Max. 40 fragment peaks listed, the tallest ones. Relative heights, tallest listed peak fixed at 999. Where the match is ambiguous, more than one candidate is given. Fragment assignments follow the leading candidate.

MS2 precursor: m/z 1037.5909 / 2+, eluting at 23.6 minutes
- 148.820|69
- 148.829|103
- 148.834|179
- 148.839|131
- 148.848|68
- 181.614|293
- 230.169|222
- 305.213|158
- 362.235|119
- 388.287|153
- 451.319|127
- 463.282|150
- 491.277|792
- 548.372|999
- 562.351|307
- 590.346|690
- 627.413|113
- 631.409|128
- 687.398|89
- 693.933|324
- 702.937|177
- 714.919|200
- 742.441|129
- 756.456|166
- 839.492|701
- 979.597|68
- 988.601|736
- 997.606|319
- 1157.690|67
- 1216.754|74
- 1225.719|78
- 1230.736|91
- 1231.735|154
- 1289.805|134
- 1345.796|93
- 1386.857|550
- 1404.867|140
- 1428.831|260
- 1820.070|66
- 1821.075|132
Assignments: 451.319 -> y1 +K[+304.2071], 548.372 -> y2 +P, 362.235 -> b1 +[+304.2071]-G, 491.277 -> b2 +E, 590.346 -> b3 +V, 687.398 -> b4 +P, 1216.754 -> b6 +PK[+304.2071], 1345.796 -> b7 +E, 631.409 -> y3-H3PO4, 1289.805 -> y6-H3PO4, 1386.857 -> y7-H3PO4, 693.933 -> y7-H3PO4²⁺, 1428.831 -> b8-H3PO4, 714.919 -> b8-H3PO4²⁺, 463.282 -> a2, 562.351 -> a3, 988.601 -> prec-H3PO4²⁺, 627.413 -> int(PPK[+304.2071]), 756.456 -> int(PPK[+304.2071]E), 305.213 -> tag ion
Possible identities:
#1 [+304.2071]-GEVPPK[+304.2071]ET[+79.9663]PK[+304.2071] (0.99)
Molecular formula: C72[13C]21H156N15[15N]6O28P
Calculated monoisotopic mass: 2073.1693 Da
Error: -1.0 ppm
Explained intensity: 65%
Bonds covered: 8 of 9
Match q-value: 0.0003
Source protein: MARCKS-related protein (MARCKSL1, P49006)
Protein positions: 78-87
Protein's organism: Homo sapiens
Observed mass: 2073.167 Da
Order taken from the database: P5-K6

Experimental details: The specimen is from Homo sapiens. Sample details: strain: RPE1; material: cells; tmt mix: wild type and Cdh1 mutant, barasertib and untreated. Proteins were digested with trypsin. MS instrument: Orbitrap Eclipse | fragmentation: HCD.